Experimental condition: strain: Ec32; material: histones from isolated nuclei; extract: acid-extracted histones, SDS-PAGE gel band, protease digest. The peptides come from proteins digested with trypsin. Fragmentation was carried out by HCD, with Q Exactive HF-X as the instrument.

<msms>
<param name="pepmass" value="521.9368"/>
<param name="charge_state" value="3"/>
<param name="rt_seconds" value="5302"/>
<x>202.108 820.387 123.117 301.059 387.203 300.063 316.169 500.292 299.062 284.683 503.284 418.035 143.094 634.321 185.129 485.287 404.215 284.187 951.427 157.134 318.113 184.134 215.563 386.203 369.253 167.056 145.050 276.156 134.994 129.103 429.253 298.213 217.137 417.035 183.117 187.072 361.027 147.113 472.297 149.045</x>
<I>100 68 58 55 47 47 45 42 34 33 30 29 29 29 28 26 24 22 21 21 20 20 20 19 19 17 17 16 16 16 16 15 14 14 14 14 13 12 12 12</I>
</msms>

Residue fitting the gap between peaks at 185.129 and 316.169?
gap=131.040; residue=methionine (M); residue mass=131.040

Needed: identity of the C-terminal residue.
Lysine (K).

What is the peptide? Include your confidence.
LAMLAIMGEMVQEK (0.99)

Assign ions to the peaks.
147.113 y1 +K
276.156 y2 +E
404.215 y3 +Q
503.284 y4 +V
634.321 y5 +M
820.387 y7 +GE
951.427 y8 +M
185.129 b2 +LA
316.169 b3 +M
429.253 b4 +L
500.292 b5 +A
129.103 y1-H2O
386.203 y3-H2O
157.134 a2
472.297 a5
298.213 int LAI
318.113 int MGE